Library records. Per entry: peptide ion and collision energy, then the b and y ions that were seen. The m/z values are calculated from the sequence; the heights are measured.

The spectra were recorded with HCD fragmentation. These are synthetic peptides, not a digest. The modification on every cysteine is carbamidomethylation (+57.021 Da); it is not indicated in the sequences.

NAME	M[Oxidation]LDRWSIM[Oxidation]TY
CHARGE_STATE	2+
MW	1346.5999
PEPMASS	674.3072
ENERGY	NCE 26
# mass/charge;I;Ion
182.081;446;y1
261.127;110;b2
283.129;609;y2
403.187;43;b6++
430.164;256;y3
459.729;116;b7++
532.255;71;b4
533.246;621;b8++
583.770;312;b9++
718.334;170;b5
805.366;267;b6
918.450;999;b7
1065.486;715;b8
1087.488;76;y8
1166.533;205;b9

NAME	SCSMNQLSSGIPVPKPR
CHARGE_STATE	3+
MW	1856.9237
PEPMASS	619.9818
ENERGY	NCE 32
# mass/charge;I;Ion
175.119;36;y1
248.070;177;b2
249.163;80;y4++
272.172;76;y2
298.698;6;y5++
335.102;98;b3
347.224;163;y6++
400.267;13;y3
403.766;12;y7++
432.277;7;y8++
466.142;11;b4
475.793;20;y9++
497.319;499;y4
519.309;41;y10++
575.851;36;y11++
580.185;23;b5
596.388;40;y5
639.880;24;y12++
693.441;999;y6
696.902;71;y13++
708.244;54;b6
762.422;29;y14++
805.938;130;y15++
821.328;20;b7
842.413;5;b16++
863.546;62;y8
950.578;74;y9
1037.610;142;y10
1052.414;19;b10
1150.694;41;y11
1165.498;5;b11
1278.753;5;y12
1392.796;4;y13

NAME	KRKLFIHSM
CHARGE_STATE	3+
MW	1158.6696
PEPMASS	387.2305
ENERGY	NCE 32
# mass/charge;I;Ion
150.058;999;y1
237.090;420;y2
285.203;277;b2
337.229;105;b5++
374.149;316;y3
462.301;391;b7++
634.302;154;y5
673.451;183;b5
786.535;163;b6

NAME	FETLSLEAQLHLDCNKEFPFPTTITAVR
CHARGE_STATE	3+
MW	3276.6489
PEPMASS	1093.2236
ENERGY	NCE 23
# mass/charge;I;Ion
175.119;75;y1
277.118;171;b2
378.166;186;b3
429.756;25;y8++
446.272;30;y4
491.250;42;b4
551.816;52;y10++
578.282;60;b5
625.351;83;y11++
660.404;22;y6
691.366;21;b6
753.919;48;y13++
810.941;21;y14++
820.409;43;b7
858.504;332;y8
890.956;132;y15++
891.446;145;b8
948.470;134;y16++
950.467;133;b16++
1005.012;102;y17++
1014.988;323;b17++
1019.504;46;b9
1073.541;291;y18++
1088.523;760;b18++
1102.625;999;y10
1130.083;147;y19++
1132.589;60;b10
1137.049;37;b19++
1194.112;133;y20++
1210.583;125;b20++
1229.631;269;y21++
1249.694;232;y11
1269.647;69;b11
1294.152;281;y22++
1350.694;190;y23++
1378.737;155;y12
1382.731;48;b12
1394.210;346;y24++
1450.752;32;y25++
1467.223;20;b25++
1497.758;74;b13
1501.276;92;y26++

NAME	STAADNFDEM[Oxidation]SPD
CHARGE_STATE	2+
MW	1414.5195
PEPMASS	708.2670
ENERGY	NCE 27
# mass/charge;I;Ion
134.045;8;y1
189.087;45;b2
231.098;999;y2
260.124;57;b3
318.130;233;y3
331.161;33;b4
446.188;41;b5
465.165;33;y4
560.231;29;b6
594.208;16;y5
707.299;62;b7
709.234;23;y6
822.326;31;b8
856.303;26;y7
951.369;36;b9
970.346;16;y8
1098.404;33;b10
1185.436;56;b11